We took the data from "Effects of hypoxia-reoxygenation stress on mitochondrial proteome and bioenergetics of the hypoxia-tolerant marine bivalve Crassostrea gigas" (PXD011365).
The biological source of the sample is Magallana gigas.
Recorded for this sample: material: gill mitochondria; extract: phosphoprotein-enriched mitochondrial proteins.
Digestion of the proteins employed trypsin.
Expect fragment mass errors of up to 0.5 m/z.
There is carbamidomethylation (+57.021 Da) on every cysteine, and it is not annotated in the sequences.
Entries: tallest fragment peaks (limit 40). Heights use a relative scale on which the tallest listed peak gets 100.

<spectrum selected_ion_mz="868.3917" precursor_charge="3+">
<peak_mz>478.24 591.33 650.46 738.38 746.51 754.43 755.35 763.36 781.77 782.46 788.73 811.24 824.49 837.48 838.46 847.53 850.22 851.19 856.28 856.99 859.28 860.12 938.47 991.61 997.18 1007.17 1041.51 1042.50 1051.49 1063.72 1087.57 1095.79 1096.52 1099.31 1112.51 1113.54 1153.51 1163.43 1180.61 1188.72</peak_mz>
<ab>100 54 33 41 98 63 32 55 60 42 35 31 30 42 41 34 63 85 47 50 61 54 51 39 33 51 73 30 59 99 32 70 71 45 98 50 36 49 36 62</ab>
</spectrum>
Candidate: NIANPTGM[+15.9949]LLASCDM[+15.9949]LDYIGCNK
Match confidence: probable, 90%
Could also be: none found
Mods: oxidation on M8 and oxidation on M15; Calculated monoisotopic mass: 2602.1536 Da; Explained intensity: 41%; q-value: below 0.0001; Measured neutral mass: 2602.153 Da; Order not shown by the fragments: N1-I2, A3-T6, G7-L10, S12-M15, L16-D17, G20-K23
Ions assigned: 478.24: y4, 1063.72: b19++, 1112.51: b11 or y9-NH3, 746.51: y12++, 1041.51: b10, 754.43: y6, 1188.72: y21++, 781.77: y13++, 591.33: y5, 1007.17: b18++, 997.18: y17++, 755.35: y6 isotope, 811.24: b15++, 1042.50: b10 isotope